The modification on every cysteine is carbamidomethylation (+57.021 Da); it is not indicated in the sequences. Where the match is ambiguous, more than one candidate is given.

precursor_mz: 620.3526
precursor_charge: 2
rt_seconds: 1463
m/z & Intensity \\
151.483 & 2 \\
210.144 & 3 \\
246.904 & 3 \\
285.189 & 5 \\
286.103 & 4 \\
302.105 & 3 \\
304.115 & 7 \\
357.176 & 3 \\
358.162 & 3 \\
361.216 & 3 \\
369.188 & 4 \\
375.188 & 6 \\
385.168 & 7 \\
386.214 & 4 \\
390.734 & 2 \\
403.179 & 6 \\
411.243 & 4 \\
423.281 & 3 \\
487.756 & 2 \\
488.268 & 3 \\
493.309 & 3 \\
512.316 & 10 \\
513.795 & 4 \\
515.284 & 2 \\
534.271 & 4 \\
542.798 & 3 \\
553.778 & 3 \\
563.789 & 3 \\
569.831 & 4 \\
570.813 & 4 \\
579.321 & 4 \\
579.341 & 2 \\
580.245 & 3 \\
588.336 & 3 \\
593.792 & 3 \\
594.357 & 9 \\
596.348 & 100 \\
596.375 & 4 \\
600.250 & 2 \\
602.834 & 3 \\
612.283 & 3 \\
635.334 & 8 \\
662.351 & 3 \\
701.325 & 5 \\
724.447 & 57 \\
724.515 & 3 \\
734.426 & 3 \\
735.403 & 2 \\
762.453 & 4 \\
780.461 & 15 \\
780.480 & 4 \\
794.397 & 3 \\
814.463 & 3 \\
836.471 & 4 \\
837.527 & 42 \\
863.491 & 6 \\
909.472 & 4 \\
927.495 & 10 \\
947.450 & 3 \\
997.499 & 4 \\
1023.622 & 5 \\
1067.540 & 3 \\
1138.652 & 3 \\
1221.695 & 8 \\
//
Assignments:
386.214	y3+ +NPR
596.348	y5+ +PI
724.447	y6+ +K
837.527	y7+ +I
1023.622	y9+ +SV
512.316	y9++
1138.652	y10+ +D
569.831	y10++
304.115	b3+ +TDS
403.179	b4+ +V
369.188	y3-NH3+
579.321	y5-NH3+
286.103	b3-H2O+
385.168	b4-H2O+
375.188	a4+
Peptide call: TDSVIKPINPR 0.99
Mass error: -6.2 ppm | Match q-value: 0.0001 | Neutral mass: 1238.691 Da

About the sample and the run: Enzyme: trypsin. The spectra were recorded on timsTOF Pro.